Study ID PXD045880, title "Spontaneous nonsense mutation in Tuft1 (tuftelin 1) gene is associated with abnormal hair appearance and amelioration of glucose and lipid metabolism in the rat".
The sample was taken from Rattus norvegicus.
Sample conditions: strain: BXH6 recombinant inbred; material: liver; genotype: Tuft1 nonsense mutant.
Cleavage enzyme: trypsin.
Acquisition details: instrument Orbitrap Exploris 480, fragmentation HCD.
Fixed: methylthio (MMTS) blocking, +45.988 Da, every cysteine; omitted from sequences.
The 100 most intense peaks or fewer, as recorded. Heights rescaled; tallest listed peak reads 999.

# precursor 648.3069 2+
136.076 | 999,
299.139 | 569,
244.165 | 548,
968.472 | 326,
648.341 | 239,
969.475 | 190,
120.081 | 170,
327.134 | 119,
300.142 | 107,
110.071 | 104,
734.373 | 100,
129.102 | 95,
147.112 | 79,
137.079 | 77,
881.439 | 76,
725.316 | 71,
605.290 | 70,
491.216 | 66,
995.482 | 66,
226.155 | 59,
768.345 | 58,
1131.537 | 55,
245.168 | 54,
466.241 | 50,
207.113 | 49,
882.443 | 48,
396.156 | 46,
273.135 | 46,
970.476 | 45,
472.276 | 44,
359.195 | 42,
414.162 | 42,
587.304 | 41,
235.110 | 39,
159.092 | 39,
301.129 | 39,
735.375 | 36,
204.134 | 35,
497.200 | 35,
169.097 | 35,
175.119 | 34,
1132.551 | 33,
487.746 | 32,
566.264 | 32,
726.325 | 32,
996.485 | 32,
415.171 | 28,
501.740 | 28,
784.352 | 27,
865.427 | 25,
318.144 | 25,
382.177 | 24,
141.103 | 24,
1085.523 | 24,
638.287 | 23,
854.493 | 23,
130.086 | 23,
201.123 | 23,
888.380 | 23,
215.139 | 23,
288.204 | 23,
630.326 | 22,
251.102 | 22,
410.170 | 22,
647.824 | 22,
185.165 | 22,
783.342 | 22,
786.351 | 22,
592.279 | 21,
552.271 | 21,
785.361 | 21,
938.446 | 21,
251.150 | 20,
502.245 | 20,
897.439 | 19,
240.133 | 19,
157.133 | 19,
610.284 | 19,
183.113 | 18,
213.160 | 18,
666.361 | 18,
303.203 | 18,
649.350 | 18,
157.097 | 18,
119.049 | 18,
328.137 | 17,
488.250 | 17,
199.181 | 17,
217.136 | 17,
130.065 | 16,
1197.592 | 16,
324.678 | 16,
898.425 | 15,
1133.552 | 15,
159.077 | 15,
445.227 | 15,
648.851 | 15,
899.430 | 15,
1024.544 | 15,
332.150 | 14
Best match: YYSFFDLDPK with an M+1 precursor [probable, 90%] or NWNLYPACLR [outside chance, 5%]
The evidence is split between these peptides.
Elemental formula: C64H83N11O18
Bonds covered: 9 of 9
Residues whose order the peaks leave open: none
Identified fragments under the best match:
ion	m/z
imm Y	136.08
a2	299.14
y2	244.17
y8	968.47
y8 isotope	969.48
imm F	120.08
b2	327.13
a2 isotope	300.14
y6	734.37
y1-H2O	129.10
y1	147.11
imm Y isotope	137.08
y7	881.44
internal FDLD	491.22
y2-H2O	226.16
y9	1131.54
y2 isotope	245.17
internal SF-CO	207.11
y7 isotope	882.44
b3-H2O	396.16
y8 2nd isotope	970.48
y4	472.28
y3	359.20
b3	414.16
y5	587.30
internal SF	235.11
y6 isotope	735.38
internal SFFD	497.20
internal SFF	382.18
y1-NH3	130.09
internal YS	251.10
internal FFD	410.17
b2 isotope	328.14